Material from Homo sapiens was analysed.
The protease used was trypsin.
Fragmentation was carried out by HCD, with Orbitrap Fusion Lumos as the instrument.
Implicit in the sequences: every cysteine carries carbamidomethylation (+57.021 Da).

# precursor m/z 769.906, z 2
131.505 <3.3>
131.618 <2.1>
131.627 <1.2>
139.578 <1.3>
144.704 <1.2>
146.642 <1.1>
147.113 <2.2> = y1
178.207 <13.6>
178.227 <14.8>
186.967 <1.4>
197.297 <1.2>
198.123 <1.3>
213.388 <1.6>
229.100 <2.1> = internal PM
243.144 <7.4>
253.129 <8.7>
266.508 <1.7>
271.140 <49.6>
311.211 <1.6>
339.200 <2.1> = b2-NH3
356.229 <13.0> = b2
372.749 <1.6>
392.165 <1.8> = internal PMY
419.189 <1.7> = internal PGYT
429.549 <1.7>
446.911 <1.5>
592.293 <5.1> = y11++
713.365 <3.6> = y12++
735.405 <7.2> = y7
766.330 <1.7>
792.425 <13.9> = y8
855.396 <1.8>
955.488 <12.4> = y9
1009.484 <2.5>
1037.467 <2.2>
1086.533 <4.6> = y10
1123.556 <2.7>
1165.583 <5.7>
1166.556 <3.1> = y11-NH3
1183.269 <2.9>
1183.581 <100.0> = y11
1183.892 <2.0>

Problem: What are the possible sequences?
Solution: LK(gg)PMYGPGYTGLK, confident, 99%

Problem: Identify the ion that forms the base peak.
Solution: What appears at m/z 1183.581 is y11, namely the last 11 residues (PMYGPGYTGLK), charge 1+.

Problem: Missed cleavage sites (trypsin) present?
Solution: Count: 0.